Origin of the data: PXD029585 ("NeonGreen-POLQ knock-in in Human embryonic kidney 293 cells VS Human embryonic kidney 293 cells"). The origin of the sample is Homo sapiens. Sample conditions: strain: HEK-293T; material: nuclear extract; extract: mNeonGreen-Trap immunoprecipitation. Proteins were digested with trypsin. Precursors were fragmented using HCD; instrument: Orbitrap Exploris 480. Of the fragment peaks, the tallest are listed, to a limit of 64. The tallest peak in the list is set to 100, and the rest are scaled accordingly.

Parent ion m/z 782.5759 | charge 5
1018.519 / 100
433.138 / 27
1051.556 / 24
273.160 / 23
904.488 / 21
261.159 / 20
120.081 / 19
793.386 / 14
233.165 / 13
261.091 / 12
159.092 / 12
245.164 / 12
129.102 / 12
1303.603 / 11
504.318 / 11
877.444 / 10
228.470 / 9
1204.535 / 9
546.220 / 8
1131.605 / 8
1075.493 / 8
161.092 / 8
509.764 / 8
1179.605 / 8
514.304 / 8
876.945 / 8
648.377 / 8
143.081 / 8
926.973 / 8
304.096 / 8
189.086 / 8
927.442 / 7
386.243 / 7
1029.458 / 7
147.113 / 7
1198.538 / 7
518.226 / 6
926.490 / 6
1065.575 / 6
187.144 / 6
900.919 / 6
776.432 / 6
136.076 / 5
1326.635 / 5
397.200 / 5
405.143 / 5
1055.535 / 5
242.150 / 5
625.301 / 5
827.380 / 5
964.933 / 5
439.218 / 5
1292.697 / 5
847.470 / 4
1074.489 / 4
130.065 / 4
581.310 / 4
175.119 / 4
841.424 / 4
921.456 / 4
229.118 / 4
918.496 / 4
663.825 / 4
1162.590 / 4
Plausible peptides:
1. STGSSQLTHKEAWEEEQEVAELLKEEFPAWYEK, probable, 90%
Elemental formula: C175H258N42O60
Precursor error: +0.1 ppm
Share of listed intensity explained: 26%
Organism: Homo sapiens
Residues the ladder does not order: S1-T2, G3-E16, E21-L23, E25-F27, P28-A29, Y31-E32
What each peak is: 120.081 (immonium F), 793.386 (y(6)), 159.092 (immonium W), 129.102 (y(1)-H2O), 877.444 (y(14)++ isotope), 161.092 (a(2)), 876.945 (y(14)++), 189.086 (b(2)), 1029.458 (b(18)++), 147.113 (y(1)), 1198.538 (y(9)), 926.490 (y(15)++), 900.919 (b(16)++), 136.076 (immonium Y), 1326.635 (y(10)), 397.200 (y(6)++), 625.301 (y(4)), 827.380 (b(15)-H2O++), 964.933 (b(17)++), 439.218 (y(3)), 841.424 (y(13)++), 663.825 (y(10)++)